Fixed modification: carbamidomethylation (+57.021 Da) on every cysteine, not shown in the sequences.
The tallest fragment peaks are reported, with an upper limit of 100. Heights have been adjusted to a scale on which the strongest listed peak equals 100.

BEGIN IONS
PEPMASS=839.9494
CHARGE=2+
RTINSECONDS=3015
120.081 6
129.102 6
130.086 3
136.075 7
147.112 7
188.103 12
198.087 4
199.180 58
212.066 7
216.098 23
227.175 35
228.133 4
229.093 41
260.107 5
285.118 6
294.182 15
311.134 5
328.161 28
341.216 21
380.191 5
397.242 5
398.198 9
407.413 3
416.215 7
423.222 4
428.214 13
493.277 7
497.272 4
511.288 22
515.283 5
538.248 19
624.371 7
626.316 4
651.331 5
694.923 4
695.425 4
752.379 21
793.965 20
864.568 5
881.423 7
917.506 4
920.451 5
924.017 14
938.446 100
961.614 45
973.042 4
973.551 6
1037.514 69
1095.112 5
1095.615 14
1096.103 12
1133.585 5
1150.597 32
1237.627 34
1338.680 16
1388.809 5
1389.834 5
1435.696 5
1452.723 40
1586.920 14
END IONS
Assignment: LINTSLVGETLDEFK
ID confidence: almost certain
PTMs: none
Molecular formula: C75H123N17O26
Precursor mass error: +1.0 ppm
Intensity explained: 64%
Cleavages seen: 13 of 14
Species: Nezara viridula
Measured neutral mass: 1677.884 Da
Residues whose order the peaks leave open: none
Interpreted peaks: Imm-F = 120.081, y1-H2O = 129.102, y1-NH3 = 130.086, y1 = 147.112, NT-CO internal = 188.103, NT-H2O internal = 198.087, a2 = 199.180, NT internal = 216.098, b2 = 227.175, IN internal = 228.133, y2 = 294.182, b3 = 341.216, INTS internal = 416.215, y3 = 423.222, b5-H2O = 511.288, y4 = 538.248, b6-H2O = 624.371, y5 = 651.331, y6 = 752.379, y7 = 881.423, y8 = 938.446, y9 = 1037.514, y10 = 1150.597, y11 = 1237.627, y12 = 1338.680, y13-NH3 = 1435.696, y13 = 1452.723

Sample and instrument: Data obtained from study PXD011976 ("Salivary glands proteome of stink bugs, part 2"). The sample was obtained from Nezara viridula. Experimental condition: material: salivary glands; sex and stage: mature female; extract: soluble protein extract, trypsin digest. Proteins were cut into peptides with trypsin. Instrument | Q Exactive Plus.